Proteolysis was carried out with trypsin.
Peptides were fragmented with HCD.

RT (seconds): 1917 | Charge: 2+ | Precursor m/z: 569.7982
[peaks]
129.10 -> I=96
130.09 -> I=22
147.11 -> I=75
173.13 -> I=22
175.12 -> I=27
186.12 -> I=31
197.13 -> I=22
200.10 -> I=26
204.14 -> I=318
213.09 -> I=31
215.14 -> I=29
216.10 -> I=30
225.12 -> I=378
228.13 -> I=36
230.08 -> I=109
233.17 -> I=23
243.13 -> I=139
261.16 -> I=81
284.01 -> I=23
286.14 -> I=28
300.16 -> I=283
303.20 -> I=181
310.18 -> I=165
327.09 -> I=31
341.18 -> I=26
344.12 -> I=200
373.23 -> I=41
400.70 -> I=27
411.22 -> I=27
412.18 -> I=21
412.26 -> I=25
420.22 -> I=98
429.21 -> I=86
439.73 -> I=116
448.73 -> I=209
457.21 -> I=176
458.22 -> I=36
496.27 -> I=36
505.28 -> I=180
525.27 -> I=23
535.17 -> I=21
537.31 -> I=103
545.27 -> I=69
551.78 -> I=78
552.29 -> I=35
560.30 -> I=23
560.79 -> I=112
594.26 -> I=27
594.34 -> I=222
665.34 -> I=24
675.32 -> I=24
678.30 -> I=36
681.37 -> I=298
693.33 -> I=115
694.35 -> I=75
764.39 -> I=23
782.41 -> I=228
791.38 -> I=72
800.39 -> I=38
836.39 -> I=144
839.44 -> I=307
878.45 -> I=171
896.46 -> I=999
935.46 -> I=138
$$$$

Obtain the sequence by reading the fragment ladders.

The precursor sits at m/z 569.7982 with charge 2+, so the neutral mass is 1137.582 Da.

We read the y series from the C-terminus, starting from water plus a proton (19.018):
y1 147.11: +128.09 = K
y2 204.14: +57.03 = G
y3 303.20: +99.06 = V
y5 537.31: +234.11 = a gap (could be A + Y, or F + S, or H + P, in either order)
y6 594.34: +57.03 = G
y7 681.37: +87.03 = S
y8 782.41: +101.04 = T
y9 839.44: +57.03 = G
y10 896.46: +57.02 = G
Gap between the last y ion and the whole peptide (MH+): 242.13 = a gap (could be E + L/I, or K + N, in either order)

From a start of one proton (1.007), the b ions read from the N-terminal end:
b2 243.13: +242.12 = a gap (could be E + L/I, or K + N, in either order)
b3 300.16: +57.03 = G
b5 458.22: +158.06 = a gap (could be A + S, or G + T, in either order)
b? 836.39: +378.17 = a gap, not read here
b? 935.46: +99.07 = V
From: last b ion; to: whole peptide (MH+ - H2O); difference: 185.12 = a gap (could be G + K, in either order)

Result: <242.12>GGTSG<234.11>VGK, incomplete where a mass is shown.

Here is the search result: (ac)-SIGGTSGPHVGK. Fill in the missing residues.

242.12: (ac)-SI, 242.127 by calculation
234.11: PH, 234.112 by calculation
Peptide mass: 1137.578 Da (calculated).

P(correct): 0.99
Peak labels: 896.46 [y10], 225.12 [b2-H2O], 204.14 [y2], 839.44 [y9], 681.37 [y7], 300.16 [b3], 782.41 [y8], 594.34 [y6], 448.73 [y10++], 303.20 [y3], 505.28 [y11++], 878.45 [y10-H2O], 836.39 [b9], 243.13 [b2], 935.46 [b10], 439.73 [y10-H2O++], 560.79 [parent-H2O++], 537.31 [y5], 420.22 [y9++], 129.10 [y1-H2O], 147.11 [y1], 228.13 [internal IGG], 458.22 [b5], 496.27 [y11-H2O++], 186.12 [y2-H2O], 216.10 [internal GGT], 215.14 [a2], 411.22 [y9-H2O++], 341.18 [y7++], 130.09 [y1-NH3]